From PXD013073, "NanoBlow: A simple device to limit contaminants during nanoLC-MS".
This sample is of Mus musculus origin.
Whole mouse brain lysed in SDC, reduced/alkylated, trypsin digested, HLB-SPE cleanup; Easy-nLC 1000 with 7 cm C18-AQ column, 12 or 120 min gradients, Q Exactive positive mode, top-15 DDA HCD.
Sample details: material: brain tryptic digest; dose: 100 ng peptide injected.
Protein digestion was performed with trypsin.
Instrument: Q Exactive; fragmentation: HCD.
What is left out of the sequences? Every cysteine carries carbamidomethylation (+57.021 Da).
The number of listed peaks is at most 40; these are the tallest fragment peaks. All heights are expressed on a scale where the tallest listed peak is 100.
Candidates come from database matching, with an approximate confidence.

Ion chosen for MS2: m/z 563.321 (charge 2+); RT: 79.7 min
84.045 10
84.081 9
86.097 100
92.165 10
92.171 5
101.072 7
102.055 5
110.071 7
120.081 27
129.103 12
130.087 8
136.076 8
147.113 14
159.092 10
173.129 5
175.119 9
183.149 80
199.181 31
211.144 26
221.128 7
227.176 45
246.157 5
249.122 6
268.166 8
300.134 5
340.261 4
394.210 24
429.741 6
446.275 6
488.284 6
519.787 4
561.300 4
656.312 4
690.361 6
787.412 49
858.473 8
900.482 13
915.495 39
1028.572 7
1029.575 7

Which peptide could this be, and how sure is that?
PLGPSLDWLK
Confidence: near certain, 99%

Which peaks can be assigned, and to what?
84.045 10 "?"
84.081 9 "immonium K-NH3"
86.097 100 "immonium L/I"
92.165 10 "?"
92.171 5 "?"
101.072 7 "?"
102.055 5 "?"
110.071 7 "?"
120.081 27 "?"
129.103 12 "y(1)-H2O"
130.087 8 "y(1)-NH3"
136.076 8 "?"
147.113 14 "y(1)"
159.092 10 "immonium W"
173.129 5 "?"
175.119 9 "?"
183.149 80 "a(2)"
199.181 31 "?"
211.144 26 "b(2)"
221.128 7 "?"
227.176 45 "?"
246.157 5 "?"
249.122 6 "?"
268.166 8 "b(3)"
300.134 5 "?"
340.261 4 "?"
394.210 24 "?"
429.741 6 "y(7)++"
446.275 6 "y(3)"
488.284 6 "?"
519.787 4 "?"
561.300 4 "y(4)"
656.312 4 "?"
690.361 6 "?"
787.412 49 "?"
858.473 8 "y(7)"
900.482 13 "?"
915.495 39 "y(8)"
1028.572 7 "y(9)"
1029.575 7 "y(9) isotope"

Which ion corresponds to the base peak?
The m/z 86.097 peak is immonium L/I, meaning the immonium ion of leucine or isoleucine.